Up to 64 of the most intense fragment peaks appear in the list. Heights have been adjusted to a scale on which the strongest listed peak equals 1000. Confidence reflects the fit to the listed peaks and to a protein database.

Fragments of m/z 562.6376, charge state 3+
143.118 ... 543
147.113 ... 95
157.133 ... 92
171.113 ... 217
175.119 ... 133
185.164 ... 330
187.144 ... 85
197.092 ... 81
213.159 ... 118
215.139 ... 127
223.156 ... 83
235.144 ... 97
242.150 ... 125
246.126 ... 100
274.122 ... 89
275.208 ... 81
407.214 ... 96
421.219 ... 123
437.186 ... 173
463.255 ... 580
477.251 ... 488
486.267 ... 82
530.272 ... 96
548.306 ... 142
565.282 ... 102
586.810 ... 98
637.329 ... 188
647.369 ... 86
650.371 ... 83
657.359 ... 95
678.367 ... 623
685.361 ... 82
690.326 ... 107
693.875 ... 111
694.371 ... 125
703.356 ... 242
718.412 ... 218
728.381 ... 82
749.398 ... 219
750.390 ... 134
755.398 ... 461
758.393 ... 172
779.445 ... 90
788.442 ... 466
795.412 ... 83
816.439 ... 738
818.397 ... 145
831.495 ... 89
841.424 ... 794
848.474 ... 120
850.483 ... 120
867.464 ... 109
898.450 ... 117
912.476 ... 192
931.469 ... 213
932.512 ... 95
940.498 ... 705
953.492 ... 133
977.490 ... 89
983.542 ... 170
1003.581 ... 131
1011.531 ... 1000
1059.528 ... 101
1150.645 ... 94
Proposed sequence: GIELTLQIQSHM[+15.9949]ATK (90%)
Modified residues: oxidation on M12
Chemical formula: C72H124N20O24S
Error: +5.4 ppm
Intensity explained: 19%
Bonds covered: 9 of 14
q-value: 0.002
From protein: Serine hydroxymethyltransferase, cytosolic (Shmt1, P50431)
Residues: 422-436
Observed mass: 1684.891 Da
Order taken from the database: G1-I2, S10-T14
Peak labels: 147.11 (y1) | 690.33 (y6) | 818.40 (y7) | 931.47 (y8) | 1059.53 (y9) | 530.27 (y9++) | 586.81 (y10++) | 637.33 (y11++) | 693.88 (y12++) | 758.39 (y13++) | 171.11 (b2) | 685.36 (y12-NH3++) | 749.40 (y13-H2O++) | 143.12 (a2) | 694.37 (y12++ isotope)

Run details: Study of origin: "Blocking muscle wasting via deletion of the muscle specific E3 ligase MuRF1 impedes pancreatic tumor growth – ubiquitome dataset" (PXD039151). Derived from Mus musculus. The sample: material: tibialis anterior muscle (pooled); extract: diGly (K-ε-GG) ubiquitin remnant peptide enrichment. Proteolytic enzyme: trypsin. Instrument: Orbitrap Fusion Lumos; fragmentation: HCD.